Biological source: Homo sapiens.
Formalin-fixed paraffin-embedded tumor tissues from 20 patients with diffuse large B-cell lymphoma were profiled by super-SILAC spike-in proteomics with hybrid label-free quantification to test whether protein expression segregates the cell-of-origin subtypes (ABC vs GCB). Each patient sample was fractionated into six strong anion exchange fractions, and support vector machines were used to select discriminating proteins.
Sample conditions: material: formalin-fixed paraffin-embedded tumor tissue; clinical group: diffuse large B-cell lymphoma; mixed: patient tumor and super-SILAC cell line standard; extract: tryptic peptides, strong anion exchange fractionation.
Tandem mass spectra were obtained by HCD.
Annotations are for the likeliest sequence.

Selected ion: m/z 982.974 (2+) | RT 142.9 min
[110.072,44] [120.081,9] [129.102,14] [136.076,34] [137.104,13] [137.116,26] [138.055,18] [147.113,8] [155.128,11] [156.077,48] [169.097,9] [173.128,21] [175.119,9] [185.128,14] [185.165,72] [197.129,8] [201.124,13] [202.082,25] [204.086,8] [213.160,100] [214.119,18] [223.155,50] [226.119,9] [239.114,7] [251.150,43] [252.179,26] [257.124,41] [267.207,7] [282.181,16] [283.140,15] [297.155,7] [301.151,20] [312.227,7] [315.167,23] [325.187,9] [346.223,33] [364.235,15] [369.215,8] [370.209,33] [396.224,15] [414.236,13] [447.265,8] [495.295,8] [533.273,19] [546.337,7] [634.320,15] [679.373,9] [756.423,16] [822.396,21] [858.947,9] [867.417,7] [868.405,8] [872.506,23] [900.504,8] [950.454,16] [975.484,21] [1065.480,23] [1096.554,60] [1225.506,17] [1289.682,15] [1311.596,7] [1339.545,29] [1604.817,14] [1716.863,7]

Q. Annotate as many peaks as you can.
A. H immonium 110.072; Y immonium 136.076; y1 156.077; SL-CO internal 173.128; a2 185.165; SL internal 201.124; NS internal 202.082; b2 213.160; VN internal 214.119; y2-H2O 239.114; y2 257.124; VNS-H2O internal 283.140; NSL-H2O internal 297.155; VNS internal 301.151; b3 312.227; NSL internal 315.167; y3 370.209; LVNS internal 414.236; b5-H2O 495.295; y4 533.273; y5 634.320; y7 822.396; y8 950.454; y9 1065.480; y10 1225.506; y11 1339.545

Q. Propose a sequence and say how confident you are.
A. VLVNSLNC(cam)DQSTTYLTH
Conf.: 99%

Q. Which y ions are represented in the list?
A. y1, y2, y3, y4, y5, y7, y8, y9, y10 and y11.